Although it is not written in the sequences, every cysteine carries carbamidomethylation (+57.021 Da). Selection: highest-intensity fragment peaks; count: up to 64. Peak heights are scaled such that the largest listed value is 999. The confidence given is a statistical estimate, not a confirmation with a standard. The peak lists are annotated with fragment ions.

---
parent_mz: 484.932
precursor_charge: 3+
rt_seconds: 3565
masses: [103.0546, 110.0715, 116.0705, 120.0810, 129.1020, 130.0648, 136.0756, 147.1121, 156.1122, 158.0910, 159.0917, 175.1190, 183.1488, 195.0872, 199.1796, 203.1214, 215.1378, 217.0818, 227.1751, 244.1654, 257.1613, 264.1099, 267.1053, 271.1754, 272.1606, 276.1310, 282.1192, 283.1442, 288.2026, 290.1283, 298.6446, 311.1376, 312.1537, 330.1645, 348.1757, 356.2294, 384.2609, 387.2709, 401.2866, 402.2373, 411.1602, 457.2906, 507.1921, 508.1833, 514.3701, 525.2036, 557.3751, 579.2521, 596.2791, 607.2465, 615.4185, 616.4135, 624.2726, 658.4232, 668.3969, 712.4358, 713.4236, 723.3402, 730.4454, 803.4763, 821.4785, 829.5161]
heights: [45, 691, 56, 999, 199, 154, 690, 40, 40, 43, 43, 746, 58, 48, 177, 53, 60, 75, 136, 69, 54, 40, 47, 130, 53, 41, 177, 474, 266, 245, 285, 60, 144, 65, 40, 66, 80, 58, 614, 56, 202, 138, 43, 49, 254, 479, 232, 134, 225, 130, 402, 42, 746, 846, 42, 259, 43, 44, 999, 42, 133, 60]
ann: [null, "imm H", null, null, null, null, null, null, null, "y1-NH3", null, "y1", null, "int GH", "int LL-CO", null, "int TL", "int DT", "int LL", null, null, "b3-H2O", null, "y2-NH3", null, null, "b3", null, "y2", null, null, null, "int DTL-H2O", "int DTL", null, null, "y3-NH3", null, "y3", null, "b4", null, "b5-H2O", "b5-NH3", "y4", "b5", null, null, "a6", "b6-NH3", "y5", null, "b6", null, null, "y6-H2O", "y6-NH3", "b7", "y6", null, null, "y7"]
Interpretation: SGHENVVDTLLIR (prob. 99%)
PTMs: none; Intensity explained: 57%; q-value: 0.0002; Organism: Dreissena polymorpha; Measured neutral mass: 1451.774 Da

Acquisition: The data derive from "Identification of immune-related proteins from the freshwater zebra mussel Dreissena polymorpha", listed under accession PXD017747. The origin of the sample is Dreissena polymorpha. The protease here was trypsin. Instrument = Q Exactive HF.